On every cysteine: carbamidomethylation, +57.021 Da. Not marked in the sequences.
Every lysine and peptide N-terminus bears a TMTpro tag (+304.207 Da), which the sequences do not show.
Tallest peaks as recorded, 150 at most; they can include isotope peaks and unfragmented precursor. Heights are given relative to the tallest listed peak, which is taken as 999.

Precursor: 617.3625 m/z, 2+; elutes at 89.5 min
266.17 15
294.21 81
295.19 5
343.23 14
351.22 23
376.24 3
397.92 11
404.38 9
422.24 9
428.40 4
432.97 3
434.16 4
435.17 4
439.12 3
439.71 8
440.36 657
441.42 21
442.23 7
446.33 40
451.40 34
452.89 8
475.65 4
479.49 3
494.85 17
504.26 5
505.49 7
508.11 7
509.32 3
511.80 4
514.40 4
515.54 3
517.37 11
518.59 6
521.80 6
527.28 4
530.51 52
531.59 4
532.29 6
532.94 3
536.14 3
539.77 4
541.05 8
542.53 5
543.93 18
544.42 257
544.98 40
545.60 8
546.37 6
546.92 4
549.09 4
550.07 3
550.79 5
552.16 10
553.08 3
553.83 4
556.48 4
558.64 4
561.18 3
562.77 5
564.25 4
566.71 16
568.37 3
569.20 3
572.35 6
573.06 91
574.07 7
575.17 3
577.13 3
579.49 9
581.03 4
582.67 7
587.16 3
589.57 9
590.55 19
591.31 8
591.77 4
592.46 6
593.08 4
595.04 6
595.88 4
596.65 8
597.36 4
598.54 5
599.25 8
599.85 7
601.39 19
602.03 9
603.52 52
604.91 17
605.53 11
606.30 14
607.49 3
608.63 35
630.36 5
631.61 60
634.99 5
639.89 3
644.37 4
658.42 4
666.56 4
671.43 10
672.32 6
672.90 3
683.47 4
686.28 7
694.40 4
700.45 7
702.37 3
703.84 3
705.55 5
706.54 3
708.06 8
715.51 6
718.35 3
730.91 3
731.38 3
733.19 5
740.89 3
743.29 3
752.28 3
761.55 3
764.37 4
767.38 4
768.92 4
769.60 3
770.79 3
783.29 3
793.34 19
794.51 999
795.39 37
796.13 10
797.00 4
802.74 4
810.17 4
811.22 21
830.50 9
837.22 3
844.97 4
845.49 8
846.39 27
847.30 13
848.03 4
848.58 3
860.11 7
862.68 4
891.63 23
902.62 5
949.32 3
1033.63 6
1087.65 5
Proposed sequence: VQVYPPVGA - 75%
Explained peaks: 440.36 = y5 | 441.42 = y5 iso1 | 608.63 = parent-H2O++ | 631.61 = b3 | 794.51 = b4 | 795.39 = b4 iso1 | 891.63 = b5

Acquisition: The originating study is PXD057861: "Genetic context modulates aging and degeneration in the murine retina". The sample was prepared from Mus musculus. Experimental condition: material: retina; mixed conditions: nine mouse strains at 4, 12 and 18 months, both sexes, plus pooled carrier channel. Proteolysis: trypsin. Mass spectrometer Orbitrap Eclipse, fragmentation CID. Fragment tolerance: 0.5 m/z.